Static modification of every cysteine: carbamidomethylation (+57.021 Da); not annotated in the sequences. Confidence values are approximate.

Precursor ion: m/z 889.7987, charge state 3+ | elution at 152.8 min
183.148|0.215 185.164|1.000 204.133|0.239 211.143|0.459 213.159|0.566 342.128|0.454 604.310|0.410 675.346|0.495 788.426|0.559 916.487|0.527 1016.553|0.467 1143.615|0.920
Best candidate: VILDGSPENPLEFIQVQIANVESR
Confidence: strong
Modified residues: none; Matched intensity: 82%; Backbone bonds with an ion: 6 of 23; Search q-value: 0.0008
Interpreted peaks:
  183.148 int PL-CO
  185.164 a_2
  211.143 int PL
  213.159 b_2
  604.310 y_5
  675.346 y_6
  788.426 y_7
  916.487 y_8
  1143.615 y_10

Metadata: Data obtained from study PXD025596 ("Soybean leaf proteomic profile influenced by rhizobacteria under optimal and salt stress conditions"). The sample was obtained from Glycine max. Experimental condition: material: leaf; setting: growth chamber, vermiculite; time: 28 days after planting. Digestion of the proteins employed trypsin. Mass spectrometer used: Q Exactive HF.